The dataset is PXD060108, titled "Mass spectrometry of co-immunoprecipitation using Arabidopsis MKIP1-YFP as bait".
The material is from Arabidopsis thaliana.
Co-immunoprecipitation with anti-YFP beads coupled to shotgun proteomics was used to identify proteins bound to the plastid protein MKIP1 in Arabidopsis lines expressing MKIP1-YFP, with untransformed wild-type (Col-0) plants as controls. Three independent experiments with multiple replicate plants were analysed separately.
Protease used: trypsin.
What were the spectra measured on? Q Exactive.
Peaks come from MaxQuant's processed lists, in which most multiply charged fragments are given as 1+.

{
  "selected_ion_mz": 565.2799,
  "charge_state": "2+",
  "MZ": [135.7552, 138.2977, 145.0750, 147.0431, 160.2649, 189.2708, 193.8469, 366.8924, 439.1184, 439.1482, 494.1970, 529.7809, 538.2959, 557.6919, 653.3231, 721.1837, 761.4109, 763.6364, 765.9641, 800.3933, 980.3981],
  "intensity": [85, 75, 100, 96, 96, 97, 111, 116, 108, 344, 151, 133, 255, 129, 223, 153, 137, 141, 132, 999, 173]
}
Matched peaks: y4 = 538.2959, y5 = 653.3231, y6 = 800.3933
Proposed peptide: DTIFDSLYR [fairly high]
Formula: C51H76N12O17
Calculated monoisotopic mass: 1128.5451 Da
Error: +0.1 ppm
Explained intensity: 38%
Backbone bonds with an ion: 3 of 8
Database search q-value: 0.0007
Source protein: Nuclear pore complex protein NUP133 (NUP133, F4IGA5)
Residues: 905-913
Observed mass: 1128.545 Da
Residues whose order the peaks leave open: D1-I3, S6-R9